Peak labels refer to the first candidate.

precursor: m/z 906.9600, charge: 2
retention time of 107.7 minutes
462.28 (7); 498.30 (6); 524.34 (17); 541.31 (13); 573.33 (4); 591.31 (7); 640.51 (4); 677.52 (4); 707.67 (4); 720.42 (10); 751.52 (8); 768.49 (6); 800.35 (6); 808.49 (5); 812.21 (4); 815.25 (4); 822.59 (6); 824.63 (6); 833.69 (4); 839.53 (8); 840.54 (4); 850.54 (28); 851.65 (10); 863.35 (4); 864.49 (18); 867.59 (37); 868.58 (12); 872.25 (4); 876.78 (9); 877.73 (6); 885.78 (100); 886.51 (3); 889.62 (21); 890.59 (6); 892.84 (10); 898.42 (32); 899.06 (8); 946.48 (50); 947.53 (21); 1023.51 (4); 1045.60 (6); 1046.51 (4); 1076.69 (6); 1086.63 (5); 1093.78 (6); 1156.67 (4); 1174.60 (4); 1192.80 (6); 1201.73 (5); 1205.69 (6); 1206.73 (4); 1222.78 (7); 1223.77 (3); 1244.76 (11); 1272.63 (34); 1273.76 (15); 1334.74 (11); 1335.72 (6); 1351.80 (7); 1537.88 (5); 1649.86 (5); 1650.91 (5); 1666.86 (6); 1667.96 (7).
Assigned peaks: 462.28 (y3) | 524.34 (b4-NH3) | 541.31 (b4) | 573.33 (y4-H2O) | 591.31 (y4) | 640.51 (b5) | 720.42 (y5) | 751.52 (b6-NH3) | 768.49 (b6) | 839.53 (a7) | 850.54 (b7-NH3) | 851.65 (b7-NH3 13C) | 867.59 (b7) | 868.58 (b7 13C) | 898.42 (precursor-H2O^2) | 946.48 (y7) | 947.53 (y7 13C) | 1045.60 (y8) | 1046.51 (y8 13C) | 1076.69 (b9-NH3) | 1093.78 (b9) | 1156.67 (y9-NH3) | 1205.69 (b10-NH3) | 1206.73 (b10-NH3 13C) | 1222.78 (b10) | 1223.77 (b10 13C) | 1272.63 (y10) | 1273.76 (y10 13C) | 1334.74 (b11-NH3) | 1335.72 (b11-NH3 13C) | 1351.80 (b11) | 1537.88 (b12) | 1649.86 (b13-NH3) | 1650.91 (b13-NH3 13C) | 1666.86 (b13) | 1667.96 (b13 13C)
Potential peptides:
1) (carb)-RILDVQVPEEEWEK [75%]
Measured neutral mass: 1811.905 Da

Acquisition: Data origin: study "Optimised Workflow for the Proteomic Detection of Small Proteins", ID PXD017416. Species of origin: Bacillus subtilis subsp. subtilis str. 168. Recorded for this sample: strain: 168 trp+; material: cells; extract: Lys-C digest; method: LTQ Orbitrap Elite, CID. Method used for fragmentation: CID. The fragment scans are low resolution (about ±0.5 m/z).